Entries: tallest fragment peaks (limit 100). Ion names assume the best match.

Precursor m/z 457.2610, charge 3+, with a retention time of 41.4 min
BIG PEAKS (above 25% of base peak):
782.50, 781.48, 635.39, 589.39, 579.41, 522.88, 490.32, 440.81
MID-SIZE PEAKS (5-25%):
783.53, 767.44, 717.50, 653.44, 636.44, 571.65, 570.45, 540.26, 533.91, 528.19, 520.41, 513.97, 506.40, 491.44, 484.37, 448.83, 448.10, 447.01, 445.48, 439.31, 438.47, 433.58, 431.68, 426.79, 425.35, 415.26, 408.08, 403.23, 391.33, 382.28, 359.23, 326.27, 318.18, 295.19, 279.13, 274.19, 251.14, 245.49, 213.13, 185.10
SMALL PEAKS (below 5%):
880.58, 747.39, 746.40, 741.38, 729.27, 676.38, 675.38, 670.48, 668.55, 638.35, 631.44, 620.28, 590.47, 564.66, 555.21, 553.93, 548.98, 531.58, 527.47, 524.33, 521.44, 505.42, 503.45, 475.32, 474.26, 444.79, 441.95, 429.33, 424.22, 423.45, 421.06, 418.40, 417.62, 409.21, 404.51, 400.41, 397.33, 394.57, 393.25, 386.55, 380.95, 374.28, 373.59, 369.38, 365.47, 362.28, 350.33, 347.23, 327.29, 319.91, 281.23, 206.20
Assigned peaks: 490.32 is y4, 440.81 is b8²⁺, 522.88 is y9²⁺, 635.39 is b6-H2O or y11²⁺, 579.41 is y10²⁺, 781.48 is b7, 589.39 is y5, 326.27 is b3, 391.33 is b7²⁺, 359.23 is y6²⁺, 403.23 is y3, 382.28 is b7-H2O²⁺, 213.13 is b2, 513.97 is y9-H2O²⁺, 506.40 is b5-H2O, 570.45 is y10-H2O²⁺, 653.44 is b6, 318.18 is b6-H2O²⁺, 717.50 is y6, 274.19 is y2, 491.44 is y4+i, 880.58 is b8, 590.47 is y5+i, 524.33 is b5
Top hit: VLIPTEQVSEVR
Posterior probability: 0.99
Molecular formula: C60H104N16O20 | Monoisotopic mass: 1368.7613 Da | Share of listed intensity explained: 56% | Cleavages seen: 8 of 11 | Neutral mass: 1368.761 Da | Order taken from the database: V1-L2, P4-T5, V11-R12

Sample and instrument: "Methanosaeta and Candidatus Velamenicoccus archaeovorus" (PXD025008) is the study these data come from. Protein cleavage by trypsin. Setup: LTQ Orbitrap Velos, CID. The fragment scans are low resolution (about ±0.5 m/z).